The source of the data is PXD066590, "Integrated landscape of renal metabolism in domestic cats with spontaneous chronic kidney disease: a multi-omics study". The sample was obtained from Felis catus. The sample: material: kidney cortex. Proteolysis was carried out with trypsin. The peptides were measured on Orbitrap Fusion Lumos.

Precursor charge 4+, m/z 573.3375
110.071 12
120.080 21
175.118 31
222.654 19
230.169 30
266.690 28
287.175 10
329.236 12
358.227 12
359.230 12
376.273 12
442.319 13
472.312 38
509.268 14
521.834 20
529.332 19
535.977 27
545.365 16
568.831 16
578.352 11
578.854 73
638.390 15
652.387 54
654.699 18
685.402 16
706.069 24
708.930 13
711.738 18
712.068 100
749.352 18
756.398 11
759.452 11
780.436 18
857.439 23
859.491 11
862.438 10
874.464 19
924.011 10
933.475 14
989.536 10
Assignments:
175.118,y1
222.654,y3++
287.175,y4++
874.464,y7
535.977,y11+++
654.699,y15+++
329.236,b1
442.319,b2
685.402,b5
521.834,b6++
578.854,b7++
652.387,b8++
708.930,b9++
759.452,b10++
859.491,b12++
924.011,b13++
706.069,b15+++
756.398,y6-NH3
857.439,y7-NH3
568.831,prec-H2O++++
120.080,Imm-F
230.169,whole tag
Peptide matches:
1) [TMT6plex]-VLAGDK[TMT6plex]NFITAEELRR: 99%
Elemental formula: C96[13C]8H174N26[15N]2O29
Mass error: -0.1 ppm
Explained intensity: 56%
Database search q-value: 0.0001
Source protein: Actinin alpha 4 (ACTN4, A0ABI8AA22)
Position in protein: 967-982
Neutral mass: 2289.321 Da
Residues the ladder does not order: A3-D5, A11-E12, L14-R15